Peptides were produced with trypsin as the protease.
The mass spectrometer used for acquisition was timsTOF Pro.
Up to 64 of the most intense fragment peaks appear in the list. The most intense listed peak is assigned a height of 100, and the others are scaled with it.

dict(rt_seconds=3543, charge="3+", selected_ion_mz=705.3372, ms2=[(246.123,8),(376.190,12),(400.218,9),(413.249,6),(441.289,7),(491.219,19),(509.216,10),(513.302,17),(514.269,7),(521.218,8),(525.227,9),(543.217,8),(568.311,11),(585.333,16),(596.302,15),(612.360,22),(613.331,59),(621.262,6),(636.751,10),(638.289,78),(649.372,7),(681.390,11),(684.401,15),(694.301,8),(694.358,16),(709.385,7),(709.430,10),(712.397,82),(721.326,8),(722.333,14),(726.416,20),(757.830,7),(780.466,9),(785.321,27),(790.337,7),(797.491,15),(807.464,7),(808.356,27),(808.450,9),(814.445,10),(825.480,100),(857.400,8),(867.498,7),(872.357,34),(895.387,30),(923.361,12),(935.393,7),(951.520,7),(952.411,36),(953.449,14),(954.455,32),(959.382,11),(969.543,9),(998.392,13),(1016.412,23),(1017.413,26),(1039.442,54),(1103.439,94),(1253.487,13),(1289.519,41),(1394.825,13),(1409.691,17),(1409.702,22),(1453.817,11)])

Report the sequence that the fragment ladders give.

The precursor ion at m/z 705.3372 carries charge 3+, so its neutral mass is 2112.990 Da.

y-ion series, C-terminus onward, starting at 19.018 (water plus a proton):
y ion 376.190: +357.172 = a gap that this step does not resolve
y ion 491.219: +115.029 = D
y ion 638.289: +147.070 = F
y ion 785.321: +147.032 = M(+15.99)
y ion 872.357: +87.036 = S
y ion 959.382: +87.025 = S
y ion 1016.412: +57.030 = G
y ion 1103.439: +87.027 = S
y ion 1289.519: +186.080 = W
Step from the last y ion to MH+: 824.48 = a gap that this step does not resolve

Reading the b ions from the N-terminus, with a proton (1.007) as the start:
b ion 400.218: +399.211 = a gap that this step does not resolve
b ion 514.269: +114.051 = N
b ion 613.331: +99.062 = V
b ion 712.397: +99.066 = V
b ion 825.480: +113.083 = L/I

Reading, N- to C-terminus: [399.211 Da]NVVLWSGSSM[Oxidation]FD[357.172 Da] (unresolved stretches are given as masses). L is written for L/I.

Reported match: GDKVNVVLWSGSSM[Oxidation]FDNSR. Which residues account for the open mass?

The gap of 399.211 is GDKV, calculated 399.212.
The gap of 357.172 is NSR, calculated 357.176.
Whole peptide: calculated 2112.990 Da, measured 2112.990.

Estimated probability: 99%
Ions assigned: 376.190 y3 +NSR | 491.219 y4 +D | 638.289 y5 +F | 785.321 y6 +M[Oxidation] | 872.357 y7 +S | 959.382 y8 +S | 1016.412 y9 +G | 1103.439 y10 +S | 1289.519 y11 +W | 400.218 b4 | 514.269 b5 +N | 613.331 b6 +V | 712.397 b7 +V | 825.480 b8 +L | 413.249 b8++ | 621.262 y5-NH3 | 721.326 y6-CH4SO | 808.356 y7-CH4SO | 895.387 y8-CH4SO | 952.411 y9-CH4SO | 998.392 y9-H2O | 1039.442 y10-CH4SO | 543.217 y10-H2O++ | 636.751 y11-NH3++ | 596.302 b6-NH3 | 807.464 b8-H2O | 808.450 b8-NH3 | 585.333 a6 | 684.401 a7 | 797.491 a8 | 1017.413 y9 isotope